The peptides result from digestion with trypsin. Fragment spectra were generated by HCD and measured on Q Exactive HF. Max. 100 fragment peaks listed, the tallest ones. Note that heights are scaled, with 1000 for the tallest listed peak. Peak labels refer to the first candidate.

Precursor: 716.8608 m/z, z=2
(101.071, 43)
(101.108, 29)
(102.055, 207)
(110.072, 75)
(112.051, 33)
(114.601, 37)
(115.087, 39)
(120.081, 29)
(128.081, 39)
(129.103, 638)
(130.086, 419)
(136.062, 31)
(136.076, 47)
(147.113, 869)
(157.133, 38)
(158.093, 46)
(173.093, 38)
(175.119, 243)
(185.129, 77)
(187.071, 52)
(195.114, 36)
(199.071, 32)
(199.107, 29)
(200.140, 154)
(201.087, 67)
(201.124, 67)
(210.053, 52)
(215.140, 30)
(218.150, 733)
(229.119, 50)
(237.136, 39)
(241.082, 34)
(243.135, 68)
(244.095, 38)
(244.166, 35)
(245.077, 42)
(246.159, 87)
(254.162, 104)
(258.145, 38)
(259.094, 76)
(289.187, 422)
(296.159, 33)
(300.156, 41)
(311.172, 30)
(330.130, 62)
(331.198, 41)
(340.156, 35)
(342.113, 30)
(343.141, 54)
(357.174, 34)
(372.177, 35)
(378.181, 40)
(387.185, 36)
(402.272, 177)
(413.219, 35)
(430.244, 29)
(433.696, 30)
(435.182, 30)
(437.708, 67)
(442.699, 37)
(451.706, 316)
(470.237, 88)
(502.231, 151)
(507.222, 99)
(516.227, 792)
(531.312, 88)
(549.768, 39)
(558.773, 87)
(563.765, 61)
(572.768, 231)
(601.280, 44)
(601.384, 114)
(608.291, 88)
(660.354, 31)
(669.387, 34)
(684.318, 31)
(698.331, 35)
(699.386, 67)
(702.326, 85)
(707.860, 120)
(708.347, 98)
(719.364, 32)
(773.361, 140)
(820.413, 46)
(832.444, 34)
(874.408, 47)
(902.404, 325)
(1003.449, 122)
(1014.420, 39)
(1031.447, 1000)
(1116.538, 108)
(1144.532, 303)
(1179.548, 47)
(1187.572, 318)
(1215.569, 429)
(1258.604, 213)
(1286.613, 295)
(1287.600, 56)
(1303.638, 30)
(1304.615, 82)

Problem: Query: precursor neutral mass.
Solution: 1431.707 Da, found by subtracting 1.00728 from the m/z and multiplying the difference by 2.

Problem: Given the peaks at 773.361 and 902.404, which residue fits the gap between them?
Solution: The match is glutamate (E): gap 129.043, residue mass 129.043.

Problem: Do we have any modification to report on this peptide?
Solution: No, none.

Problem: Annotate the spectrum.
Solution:
147.11  y(1)
218.15  y(2)
289.19  y(3)
402.27  y(4)
531.31  y(5)
660.35  y(6)
832.44  y(8)
1179.55  y(11)
254.16  b(2)
470.24  b(4)
601.28  b(5)
702.33  b(6)
773.36  b(7)
387.19  b(7)^2
902.40  b(8)
451.71  b(8)^2
1031.45  b(9)
516.23  b(9)^2
1144.53  b(10)
572.77  b(10)^2
1215.57  b(11)
608.29  b(11)^2
1286.61  b(12)
129.10  y(1)-18
130.09  y(1)-17
200.14  y(2)-18
201.12  y(2)-17
237.14  b(2)-17
684.32  b(6)-18
378.18  b(7)-18^2
442.70  b(8)-18^2
1014.42  b(9)-17
507.22  b(9)-18^2
563.77  b(10)-18^2
874.41  a(8)
1003.45  a(9)
1116.54  a(10)
1187.57  a(11)
1258.60  a(12)
707.86  precursor-18^2
708.35  precursor-17^2
157.13  int. LA-28
173.09  int. TA
185.13  int. LA
201.09  int. AE
215.14  int. EL-28
241.08  int. EE-18
243.14  int. EL
259.09  int. EE
330.13  int. AEE
372.18  int. EEL
101.11  imm(K)
102.06  imm(E)

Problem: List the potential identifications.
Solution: {"PRSEMTAEELAAK": "very high, 99%"}

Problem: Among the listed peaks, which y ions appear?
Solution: y1, y2, y3, y4, y5, y6, y8 and y11.

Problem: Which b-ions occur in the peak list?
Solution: b2, b4, b5, b6, b7, b8, b9, b10, b11 and b12.